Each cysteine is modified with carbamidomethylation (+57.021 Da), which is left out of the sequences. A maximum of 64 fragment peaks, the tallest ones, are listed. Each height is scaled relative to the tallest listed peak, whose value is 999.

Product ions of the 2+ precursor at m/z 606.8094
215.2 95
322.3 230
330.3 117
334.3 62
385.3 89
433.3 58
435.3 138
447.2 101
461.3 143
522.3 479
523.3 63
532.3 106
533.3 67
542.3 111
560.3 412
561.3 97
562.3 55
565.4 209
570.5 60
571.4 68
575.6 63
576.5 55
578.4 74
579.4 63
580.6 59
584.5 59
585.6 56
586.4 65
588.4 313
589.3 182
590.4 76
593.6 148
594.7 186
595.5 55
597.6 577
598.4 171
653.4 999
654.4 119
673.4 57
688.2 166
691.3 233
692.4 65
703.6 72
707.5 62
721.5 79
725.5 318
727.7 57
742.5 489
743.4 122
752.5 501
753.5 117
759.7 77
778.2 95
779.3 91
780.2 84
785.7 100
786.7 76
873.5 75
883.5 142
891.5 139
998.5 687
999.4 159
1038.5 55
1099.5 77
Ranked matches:
* ITDMVMSLFR (99%)
Modified residues: none | Calculated mass: 1211.6043 Da | Precursor mass error: -0.0 ppm | Order not shown by the fragments: none
Peak identities: [(215.2, "b2"), (322.3, "y2"), (330.3, "b3"), (435.3, "y3"), (461.3, "b4"), (522.3, "y4"), (523.3, "y4 iso1"), (532.3, "a5"), (542.3, "b5-H2O"), (560.3, "b5"), (561.3, "b5 iso1"), (597.6, "parent-H2O++"), (653.4, "y5"), (654.4, "y5 iso1"), (673.4, "b6-H2O"), (691.3, "b6"), (692.4, "b6 iso1"), (752.5, "y6"), (753.5, "y6 iso1"), (873.5, "b8-H2O"), (883.5, "y7"), (891.5, "b8"), (998.5, "y8"), (999.4, "y8 iso1"), (1038.5, "b9"), (1099.5, "y9")]

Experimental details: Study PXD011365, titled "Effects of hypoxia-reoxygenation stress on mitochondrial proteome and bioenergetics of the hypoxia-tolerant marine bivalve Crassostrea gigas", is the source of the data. Sample source (organism): Magallana gigas. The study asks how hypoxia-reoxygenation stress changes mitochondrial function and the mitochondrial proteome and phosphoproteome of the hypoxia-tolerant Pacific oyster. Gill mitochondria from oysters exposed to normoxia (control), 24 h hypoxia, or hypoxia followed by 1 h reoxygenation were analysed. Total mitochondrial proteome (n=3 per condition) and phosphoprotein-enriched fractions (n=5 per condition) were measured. Sample conditions: material: gill mitochondria; extract: phosphoprotein-enriched mitochondrial proteins. Digestion of the proteins employed trypsin. MS2 resolution: low (0.5 m/z tolerance).